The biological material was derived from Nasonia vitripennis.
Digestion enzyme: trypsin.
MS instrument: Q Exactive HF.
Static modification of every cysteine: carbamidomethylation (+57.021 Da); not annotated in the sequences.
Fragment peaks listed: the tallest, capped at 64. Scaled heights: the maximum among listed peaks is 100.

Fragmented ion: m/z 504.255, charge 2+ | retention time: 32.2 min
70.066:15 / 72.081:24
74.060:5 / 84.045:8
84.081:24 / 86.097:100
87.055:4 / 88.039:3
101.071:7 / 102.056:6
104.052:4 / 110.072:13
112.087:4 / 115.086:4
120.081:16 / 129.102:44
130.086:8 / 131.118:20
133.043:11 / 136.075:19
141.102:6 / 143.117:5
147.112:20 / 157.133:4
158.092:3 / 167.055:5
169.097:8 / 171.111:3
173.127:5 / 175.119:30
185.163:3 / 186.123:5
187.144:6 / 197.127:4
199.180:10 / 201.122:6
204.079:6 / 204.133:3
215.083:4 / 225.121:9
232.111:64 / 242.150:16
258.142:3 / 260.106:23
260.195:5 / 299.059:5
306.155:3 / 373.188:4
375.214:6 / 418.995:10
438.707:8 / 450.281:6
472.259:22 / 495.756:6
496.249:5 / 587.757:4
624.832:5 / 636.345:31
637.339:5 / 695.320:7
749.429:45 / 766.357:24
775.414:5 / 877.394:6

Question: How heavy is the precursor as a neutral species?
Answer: First m/z − 1.00728, then × 2: 1006.495 Da.

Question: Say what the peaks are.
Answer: imm. Q-NH3 = 84.045; imm. K-NH3 = 84.081; imm. L/I = 86.097; imm. Q = 101.071; imm. M = 104.052; y1-H2O = 129.102; y1-NH3 = 130.086; imm. C(cam) = 133.043; y1 = 147.112; b2-NH3 = 225.121; b2 = 242.150; y2 = 260.195; y8-H2O 2+ = 438.707; y6 = 695.320; y7 = 766.357; y8-NH3 = 877.394

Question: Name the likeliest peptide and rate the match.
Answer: LQAGCSMLK
P(correct): 99%
Close rivals: none in contention

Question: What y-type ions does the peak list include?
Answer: y1, y2, y6 and y7.

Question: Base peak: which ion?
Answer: Assignment for m/z 86.097: imm. L/I, i.e. the immonium ion of leucine or isoleucine.